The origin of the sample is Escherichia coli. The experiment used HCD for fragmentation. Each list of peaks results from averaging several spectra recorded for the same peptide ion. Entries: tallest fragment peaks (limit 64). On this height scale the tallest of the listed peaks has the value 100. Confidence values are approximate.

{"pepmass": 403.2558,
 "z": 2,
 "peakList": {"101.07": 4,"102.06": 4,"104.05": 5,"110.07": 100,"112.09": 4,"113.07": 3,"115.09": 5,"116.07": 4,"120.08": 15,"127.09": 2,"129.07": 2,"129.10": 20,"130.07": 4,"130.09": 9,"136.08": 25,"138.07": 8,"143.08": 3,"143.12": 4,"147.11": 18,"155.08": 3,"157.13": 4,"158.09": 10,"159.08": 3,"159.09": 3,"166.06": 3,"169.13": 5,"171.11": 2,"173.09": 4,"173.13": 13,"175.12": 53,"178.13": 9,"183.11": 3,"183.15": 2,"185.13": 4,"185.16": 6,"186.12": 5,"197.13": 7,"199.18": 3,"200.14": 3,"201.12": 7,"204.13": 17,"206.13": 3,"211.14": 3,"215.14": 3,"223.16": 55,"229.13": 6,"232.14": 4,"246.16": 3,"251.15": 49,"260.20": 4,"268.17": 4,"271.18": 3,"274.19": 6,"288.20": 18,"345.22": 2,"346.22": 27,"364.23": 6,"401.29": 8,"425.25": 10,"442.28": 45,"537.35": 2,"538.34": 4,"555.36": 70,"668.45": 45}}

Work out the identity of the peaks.
110.07 Imm-H, 112.09 Imm-R-NH3, 143.12 internal-VA-CO, 158.09 y1-NH3, 169.13 internal-PV-CO, 171.11 internal-VA, 175.12 y1, 183.15 internal-LP-CO, 197.13 internal-PV, 211.14 internal-LP, 223.16 a2, 229.13 y2-NH3, 246.16 y2, 251.15 b2, 268.17 internal-PVA, 345.22 y3, 346.22 b3-H2O, 364.23 b3, 425.25 y4-NH3, 442.28 y4, 538.34 y5-NH3, 555.36 y5, 668.45 y6

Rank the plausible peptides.
HLLPVAR
Confidence in the match: 0.99
Could also be: none in contention